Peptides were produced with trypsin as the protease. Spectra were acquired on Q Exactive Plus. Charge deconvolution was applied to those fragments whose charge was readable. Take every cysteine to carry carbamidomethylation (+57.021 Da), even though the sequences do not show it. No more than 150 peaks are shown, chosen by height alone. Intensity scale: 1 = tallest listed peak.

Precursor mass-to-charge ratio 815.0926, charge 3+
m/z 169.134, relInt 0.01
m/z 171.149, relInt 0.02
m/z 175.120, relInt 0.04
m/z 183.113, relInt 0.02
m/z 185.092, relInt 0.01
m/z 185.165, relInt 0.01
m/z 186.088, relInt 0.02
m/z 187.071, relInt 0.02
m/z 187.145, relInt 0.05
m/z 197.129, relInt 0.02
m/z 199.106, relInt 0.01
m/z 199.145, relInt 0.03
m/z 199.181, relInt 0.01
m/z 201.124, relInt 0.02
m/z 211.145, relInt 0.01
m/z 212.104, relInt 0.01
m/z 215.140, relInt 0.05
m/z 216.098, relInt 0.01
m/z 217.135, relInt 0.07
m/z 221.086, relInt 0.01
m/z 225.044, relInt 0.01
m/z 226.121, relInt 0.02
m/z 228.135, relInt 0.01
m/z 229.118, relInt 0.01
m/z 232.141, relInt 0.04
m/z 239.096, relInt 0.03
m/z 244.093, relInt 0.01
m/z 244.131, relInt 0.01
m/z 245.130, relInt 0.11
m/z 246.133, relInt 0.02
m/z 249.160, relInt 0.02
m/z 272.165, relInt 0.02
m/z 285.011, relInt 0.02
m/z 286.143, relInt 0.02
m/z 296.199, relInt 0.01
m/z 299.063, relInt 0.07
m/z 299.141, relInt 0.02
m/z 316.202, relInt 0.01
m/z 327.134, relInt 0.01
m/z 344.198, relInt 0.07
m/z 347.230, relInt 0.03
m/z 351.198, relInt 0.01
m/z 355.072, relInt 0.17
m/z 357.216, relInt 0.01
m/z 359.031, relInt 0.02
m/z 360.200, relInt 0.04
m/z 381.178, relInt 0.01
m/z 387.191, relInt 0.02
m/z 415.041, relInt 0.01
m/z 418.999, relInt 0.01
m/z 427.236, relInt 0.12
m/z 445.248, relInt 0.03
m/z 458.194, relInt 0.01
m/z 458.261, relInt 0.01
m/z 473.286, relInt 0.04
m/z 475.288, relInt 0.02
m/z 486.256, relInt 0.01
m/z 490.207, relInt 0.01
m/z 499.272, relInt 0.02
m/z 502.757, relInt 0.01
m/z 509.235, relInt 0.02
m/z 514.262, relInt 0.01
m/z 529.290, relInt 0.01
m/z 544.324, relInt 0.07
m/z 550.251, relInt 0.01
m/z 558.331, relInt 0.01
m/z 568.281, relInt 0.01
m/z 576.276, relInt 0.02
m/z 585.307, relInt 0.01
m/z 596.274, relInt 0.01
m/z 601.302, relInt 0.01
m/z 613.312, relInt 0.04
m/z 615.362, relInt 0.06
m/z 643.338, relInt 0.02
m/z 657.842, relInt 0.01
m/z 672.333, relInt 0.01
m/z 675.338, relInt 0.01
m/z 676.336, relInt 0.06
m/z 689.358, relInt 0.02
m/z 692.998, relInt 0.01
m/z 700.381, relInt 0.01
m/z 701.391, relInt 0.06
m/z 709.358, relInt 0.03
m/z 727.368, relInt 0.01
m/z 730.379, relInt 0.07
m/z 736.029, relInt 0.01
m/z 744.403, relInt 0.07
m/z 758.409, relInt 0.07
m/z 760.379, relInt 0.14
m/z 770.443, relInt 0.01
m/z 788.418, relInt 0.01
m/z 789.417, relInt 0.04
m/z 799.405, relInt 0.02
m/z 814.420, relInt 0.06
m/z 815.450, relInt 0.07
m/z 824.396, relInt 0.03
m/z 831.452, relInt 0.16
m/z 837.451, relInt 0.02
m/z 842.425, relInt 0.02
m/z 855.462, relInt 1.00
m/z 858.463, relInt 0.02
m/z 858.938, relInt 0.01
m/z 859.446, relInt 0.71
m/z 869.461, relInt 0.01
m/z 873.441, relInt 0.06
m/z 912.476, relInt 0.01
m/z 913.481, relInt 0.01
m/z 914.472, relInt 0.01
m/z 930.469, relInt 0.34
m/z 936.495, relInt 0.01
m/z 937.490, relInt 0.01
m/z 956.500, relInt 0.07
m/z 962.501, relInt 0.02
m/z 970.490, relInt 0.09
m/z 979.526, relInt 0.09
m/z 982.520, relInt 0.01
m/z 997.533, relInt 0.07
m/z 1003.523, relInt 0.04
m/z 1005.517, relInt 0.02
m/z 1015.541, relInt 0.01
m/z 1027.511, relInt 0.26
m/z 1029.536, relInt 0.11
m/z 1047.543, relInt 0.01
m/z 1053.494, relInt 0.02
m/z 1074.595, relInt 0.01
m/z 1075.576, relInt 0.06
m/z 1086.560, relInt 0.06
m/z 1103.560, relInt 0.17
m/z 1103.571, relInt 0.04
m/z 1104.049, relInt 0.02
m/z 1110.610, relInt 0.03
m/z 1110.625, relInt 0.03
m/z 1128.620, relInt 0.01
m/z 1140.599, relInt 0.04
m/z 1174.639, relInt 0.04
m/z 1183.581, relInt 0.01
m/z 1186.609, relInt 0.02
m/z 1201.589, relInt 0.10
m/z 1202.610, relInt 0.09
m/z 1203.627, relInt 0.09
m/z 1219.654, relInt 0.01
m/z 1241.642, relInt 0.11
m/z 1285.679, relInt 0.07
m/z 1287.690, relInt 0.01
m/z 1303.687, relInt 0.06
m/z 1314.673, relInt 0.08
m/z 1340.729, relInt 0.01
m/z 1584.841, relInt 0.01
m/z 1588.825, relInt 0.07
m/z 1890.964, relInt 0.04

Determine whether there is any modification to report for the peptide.
Modifications to report: none.

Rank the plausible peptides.
ARQEGAFVPFVTLGDPGPEQSLK (almost certain)

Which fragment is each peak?
855.46,y8
859.45,b8
1027.51,y10
1103.56,b10
831.45,a8
760.38,b7
1241.64,y12
245.13,int PF
970.49,y9
956.50,b9
758.41,y7
1588.83,b15
744.40,y14++
217.14,int PF-CO
344.20,int FVP
1285.68,b12-H2O
701.39,y6
1303.69,b12
1075.58,a10
187.15,int TL-CO
215.14,int TL
613.31,b6
1140.60,y11
445.25,int PFVT
347.23,y3
643.34,b12-H2O++
286.14,int LGD
837.45,y8-H2O
201.12,int VT
1186.61,y22++
475.29,y4
197.13,int VP
246.13,int PF M+1
183.11,int VT-H2O
387.19,int TLGD
509.24,int PGPEQ
187.07,int EG
842.43,b8-NH3
169.13,int VP-CO
327.13,int GDPG
558.33,int PFVTL
596.27,b6-NH3
1340.73,y13
1584.84,y15
514.26,y10++
458.26,y4-NH3
351.20,y6++
381.18,int PGPE
216.10,int QS
700.38,b13-NH3++

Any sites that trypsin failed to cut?
1, located after R2.